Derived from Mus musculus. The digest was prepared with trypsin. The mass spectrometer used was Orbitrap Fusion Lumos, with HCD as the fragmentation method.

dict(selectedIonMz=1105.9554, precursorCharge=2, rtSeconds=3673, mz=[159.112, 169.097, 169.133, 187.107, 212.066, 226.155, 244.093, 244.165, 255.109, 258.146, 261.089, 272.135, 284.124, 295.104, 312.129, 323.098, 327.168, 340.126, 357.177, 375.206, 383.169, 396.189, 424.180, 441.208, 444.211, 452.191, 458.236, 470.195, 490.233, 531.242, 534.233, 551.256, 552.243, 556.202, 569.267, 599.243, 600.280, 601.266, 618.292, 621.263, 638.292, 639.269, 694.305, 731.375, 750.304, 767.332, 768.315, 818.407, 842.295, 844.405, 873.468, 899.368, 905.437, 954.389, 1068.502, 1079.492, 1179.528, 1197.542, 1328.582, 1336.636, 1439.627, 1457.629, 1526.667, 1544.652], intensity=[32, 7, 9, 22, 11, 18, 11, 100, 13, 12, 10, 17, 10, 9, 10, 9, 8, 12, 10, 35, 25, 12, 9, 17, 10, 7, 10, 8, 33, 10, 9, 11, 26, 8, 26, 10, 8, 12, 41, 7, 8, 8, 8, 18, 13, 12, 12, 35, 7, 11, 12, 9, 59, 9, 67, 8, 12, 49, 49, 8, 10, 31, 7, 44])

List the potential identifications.
  SVAS[Phospho]NQSEMEYSSLQDMPK: confident, 99%

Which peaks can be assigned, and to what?
- a_2, 159.112
- b_2-18, 169.097
- b_2, 187.107
- y_2-18, 226.155
- internal QD, 244.093
- y_2, 244.165
- b_3, 258.146
- internal EM, 261.089
- b_4-98, 327.168
- internal LQD, 357.177
- y_3, 375.206
- b_5-98, 441.208
- internal SLQD, 444.211
- y_4, 490.233
- b_6-98, 569.267
- y_5-18, 600.280
- y_5-17, 601.266
- y_5, 618.292
- y_6, 731.375
- y_7, 818.407
- y_8, 905.437
- y_9, 1068.502
- y_10-18, 1179.528
- y_10, 1197.542
- y_11, 1328.582
- y_12-18, 1439.627
- y_12, 1457.629
- y_13, 1544.652

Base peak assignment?
The identity of the m/z 244.165 peak is y_2: the last 2 residues (PK), charge 1+.

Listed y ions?
y2, y3, y4, y5, y6, y7, y8, y9, y10, y11, y12 and y13.